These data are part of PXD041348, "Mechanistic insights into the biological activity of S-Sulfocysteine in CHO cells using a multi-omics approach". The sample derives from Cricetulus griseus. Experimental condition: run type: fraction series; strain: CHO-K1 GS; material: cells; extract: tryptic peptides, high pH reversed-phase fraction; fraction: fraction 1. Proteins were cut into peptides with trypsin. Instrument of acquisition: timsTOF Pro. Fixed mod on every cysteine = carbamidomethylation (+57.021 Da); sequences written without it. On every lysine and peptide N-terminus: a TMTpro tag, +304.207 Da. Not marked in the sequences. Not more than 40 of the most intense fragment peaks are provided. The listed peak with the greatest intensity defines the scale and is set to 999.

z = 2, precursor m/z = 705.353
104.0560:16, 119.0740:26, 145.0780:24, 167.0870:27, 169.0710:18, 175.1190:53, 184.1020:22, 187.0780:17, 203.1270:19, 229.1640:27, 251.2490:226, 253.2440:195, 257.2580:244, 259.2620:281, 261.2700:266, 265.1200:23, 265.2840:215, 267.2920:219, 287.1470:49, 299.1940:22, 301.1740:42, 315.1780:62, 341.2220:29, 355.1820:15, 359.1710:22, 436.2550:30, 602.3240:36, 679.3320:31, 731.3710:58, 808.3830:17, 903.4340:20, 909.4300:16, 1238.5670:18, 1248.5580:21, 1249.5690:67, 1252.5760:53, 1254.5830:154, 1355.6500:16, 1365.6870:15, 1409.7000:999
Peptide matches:
* MAGDETQPTR | high, 90%
PTMs: only the fixed ones | Elemental formula: C51[13C]7H97N15[15N]2O21S | Explained intensity: 33% | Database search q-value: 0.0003 | From protein: Splicing regulatory glutamine/lysine-rich protein 1 (Srek1, G3H4M8) | Location: 217-226 | Protein's organism: Cricetulus griseus | Observed mass: 1408.691 Da
Peak annotations: precursor 1409.7000 | y6 731.3710 | y1 175.1190 | y5 602.3240 | b4 679.3320 | b1 436.2550 | b5 808.3830 | b6 909.4300